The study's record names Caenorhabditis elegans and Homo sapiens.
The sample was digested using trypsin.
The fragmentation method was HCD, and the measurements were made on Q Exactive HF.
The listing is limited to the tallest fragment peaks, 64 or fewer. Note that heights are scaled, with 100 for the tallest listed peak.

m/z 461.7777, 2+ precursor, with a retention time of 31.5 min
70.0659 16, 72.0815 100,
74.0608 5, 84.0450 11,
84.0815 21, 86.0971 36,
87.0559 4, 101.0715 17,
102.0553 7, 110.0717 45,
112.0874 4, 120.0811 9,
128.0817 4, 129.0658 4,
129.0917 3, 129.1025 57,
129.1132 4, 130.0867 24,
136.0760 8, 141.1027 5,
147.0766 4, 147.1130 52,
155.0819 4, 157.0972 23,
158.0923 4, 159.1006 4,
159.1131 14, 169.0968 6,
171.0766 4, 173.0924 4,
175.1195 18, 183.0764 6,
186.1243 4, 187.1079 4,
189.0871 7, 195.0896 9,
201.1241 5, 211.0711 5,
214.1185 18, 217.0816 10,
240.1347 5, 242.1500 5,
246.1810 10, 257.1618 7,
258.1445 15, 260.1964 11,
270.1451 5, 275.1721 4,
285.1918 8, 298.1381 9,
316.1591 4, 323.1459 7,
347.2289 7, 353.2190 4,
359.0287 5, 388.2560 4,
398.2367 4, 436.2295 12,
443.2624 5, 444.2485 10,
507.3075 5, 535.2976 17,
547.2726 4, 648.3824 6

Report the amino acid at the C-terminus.
Lysine [K].

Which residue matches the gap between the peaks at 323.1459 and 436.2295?
Gap: 113.0836 | Match: leucine or isoleucine (L/I) | Residue mass: 113.0841

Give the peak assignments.
* 72.0815 = imm(V)
* 84.0450 = imm(Q-NH3)
* 84.0815 = imm(K-NH3)
* 86.0971 = imm(L/I)
* 101.0715 = imm(Q)
* 110.0717 = imm(H)
* 129.0658 = internal GA
* 129.1025 = y1-H2O
* 130.0867 = y1-NH3
* 147.1130 = y1
* 195.0896 = b2
* 242.1500 = internal LQ
* 257.1618 = y2-H2O
* 258.1445 = y2-NH3
* 275.1721 = y2
* 323.1459 = b4
* 388.2560 = y3
* 436.2295 = b5
* 507.3075 = a6
* 535.2976 = b6
* 648.3824 = b7

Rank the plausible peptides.
HGGALVLQK, probability 0.99

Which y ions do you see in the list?
y1, y2 and y3.

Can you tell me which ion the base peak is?
m/z 72.0815 is labelled imm(V), which refers to the immonium ion of valine.